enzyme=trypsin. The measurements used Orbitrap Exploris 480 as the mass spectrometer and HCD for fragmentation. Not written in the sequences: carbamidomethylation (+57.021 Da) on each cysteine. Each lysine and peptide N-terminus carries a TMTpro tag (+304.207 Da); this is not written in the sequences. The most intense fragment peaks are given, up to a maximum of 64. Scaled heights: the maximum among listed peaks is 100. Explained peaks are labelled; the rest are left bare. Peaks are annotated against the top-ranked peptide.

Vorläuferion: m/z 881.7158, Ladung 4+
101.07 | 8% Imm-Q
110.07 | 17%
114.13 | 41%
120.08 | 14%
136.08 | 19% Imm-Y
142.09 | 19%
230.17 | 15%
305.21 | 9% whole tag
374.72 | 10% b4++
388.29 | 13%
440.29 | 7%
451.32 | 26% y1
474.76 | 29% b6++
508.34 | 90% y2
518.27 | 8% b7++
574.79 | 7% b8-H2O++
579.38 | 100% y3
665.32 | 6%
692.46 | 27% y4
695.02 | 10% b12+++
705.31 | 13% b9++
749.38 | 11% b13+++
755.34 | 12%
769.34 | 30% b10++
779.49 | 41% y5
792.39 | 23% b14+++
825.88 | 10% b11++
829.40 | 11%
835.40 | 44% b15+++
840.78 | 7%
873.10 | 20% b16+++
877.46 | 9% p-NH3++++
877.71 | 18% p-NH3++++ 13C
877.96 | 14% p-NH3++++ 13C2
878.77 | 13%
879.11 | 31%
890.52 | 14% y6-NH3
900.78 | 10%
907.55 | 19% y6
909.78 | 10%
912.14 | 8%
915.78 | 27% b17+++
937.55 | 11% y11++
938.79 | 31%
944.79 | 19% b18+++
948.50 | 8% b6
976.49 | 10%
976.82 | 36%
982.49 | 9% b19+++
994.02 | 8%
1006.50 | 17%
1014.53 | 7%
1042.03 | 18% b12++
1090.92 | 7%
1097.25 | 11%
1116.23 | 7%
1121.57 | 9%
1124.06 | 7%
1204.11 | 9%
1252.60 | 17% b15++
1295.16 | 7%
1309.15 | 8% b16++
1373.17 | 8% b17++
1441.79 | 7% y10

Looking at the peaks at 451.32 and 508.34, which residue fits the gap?
For a gap of 57.02, the match is glycine (G), with residue mass 57.02.

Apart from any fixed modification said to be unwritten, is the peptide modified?
Yes, the peptide bears phosphorylation on Y9.

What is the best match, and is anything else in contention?
SRAEAESMY(ph)QIKYEELQSLAGK [secure]

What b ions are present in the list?
b4, b6, b7, b9, b10, b11, b12, b13, b14, b15, b16, b17, b18 and b19.

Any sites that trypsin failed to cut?
Total missed: 2 (after R2 and K12).